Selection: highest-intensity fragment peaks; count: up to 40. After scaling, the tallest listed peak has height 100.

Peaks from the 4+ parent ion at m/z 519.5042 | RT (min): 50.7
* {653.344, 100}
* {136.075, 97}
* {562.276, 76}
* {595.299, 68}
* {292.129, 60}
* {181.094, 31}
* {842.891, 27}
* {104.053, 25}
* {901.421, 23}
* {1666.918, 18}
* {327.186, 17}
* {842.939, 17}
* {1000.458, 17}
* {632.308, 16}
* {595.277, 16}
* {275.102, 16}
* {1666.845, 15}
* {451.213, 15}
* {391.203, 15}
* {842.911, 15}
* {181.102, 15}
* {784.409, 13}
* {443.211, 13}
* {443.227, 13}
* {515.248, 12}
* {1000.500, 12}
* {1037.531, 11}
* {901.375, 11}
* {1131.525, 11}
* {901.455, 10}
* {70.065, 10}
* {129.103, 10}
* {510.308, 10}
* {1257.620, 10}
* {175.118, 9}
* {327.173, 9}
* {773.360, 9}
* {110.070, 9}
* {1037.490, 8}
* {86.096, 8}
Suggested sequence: YQVPERFEGGQMPLHMR
Estimated probability: 90%
Modified residues: none
Molecular formula: C91H139N27O25S2
Mass error: +0.0 ppm
Explained intensity: 63%
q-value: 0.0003
Protein: Large ribosomal subunit protein uL15 (rplO, A0A2U8NMV7)
Organism: Streptomyces globisporus
Annotation:
70.065 → Imm-P
86.096 → Imm-L/I
104.053 → Imm-M
110.070 → Imm-H
136.075 → Imm-Y
175.118 → y1+
275.102 → b2-NH3+
292.129 → b2+
327.186 → y5++
391.203 → b3+
443.211 → y3+
515.248 → precursor-NH3++++
562.276 → y14+++
595.299 → y15+++
653.344 → y5+
784.409 → y6+
842.911 → y14++

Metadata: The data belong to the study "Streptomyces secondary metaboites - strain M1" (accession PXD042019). The sample was obtained from Streptomyces globisporus. Sample details: strain: M1 (rhizosphere isolate); material: mycelium (intracellular proteins); time: 3 days; extract: tryptic/Lys-C peptides of TCA-precipitated protein. Digested with trypsin. Acquired on TripleTOF 5600.